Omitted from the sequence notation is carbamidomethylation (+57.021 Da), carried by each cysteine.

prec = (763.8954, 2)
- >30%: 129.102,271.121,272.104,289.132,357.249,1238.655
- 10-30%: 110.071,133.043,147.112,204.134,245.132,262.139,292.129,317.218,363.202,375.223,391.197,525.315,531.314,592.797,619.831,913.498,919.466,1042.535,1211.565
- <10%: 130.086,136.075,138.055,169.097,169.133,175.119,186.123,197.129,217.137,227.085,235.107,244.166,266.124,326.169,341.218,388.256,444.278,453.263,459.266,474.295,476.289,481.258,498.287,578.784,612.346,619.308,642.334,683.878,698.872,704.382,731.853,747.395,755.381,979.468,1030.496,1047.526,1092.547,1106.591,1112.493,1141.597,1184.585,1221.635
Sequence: CKPVEGMLSHQLK
P(correct): 99%
Mods: only the fixed ones
Cleavages seen: 9 of 12
Order taken from the database: G6-L8, Q11-L12
Marked peaks:
129.102 → y1-H2O
1238.655 → y11
271.121 → b2-H2O
289.132 → b2
272.104 → b2-NH3
110.071 → imm(H)
619.831 → y11^2+
147.112 → y1
913.498 → y8
133.043 → a1
1042.535 → y9
525.315 → y4
755.381 → p-NH3^2+
130.086 → y1-NH3
169.133 → int PV-CO
612.346 → y5
326.169 → int PVE
683.878 → y12^2+
388.256 → y3
1141.597 → y10
1221.635 → y11-NH3
266.124 → int HQ
197.129 → int PV
Probable co-eluting peptide: MLVHQSQAGCVIGK (2+), giving y2 204.134, b2 245.132, y3 317.218, b4 481.258, y9 919.466, y10 1047.526, b10 1112.493, y11 1184.585, b11 1211.565

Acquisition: Origin (species): Nasonia vitripennis. The digest was prepared with trypsin. MS/MS acquired on Q Exactive HF.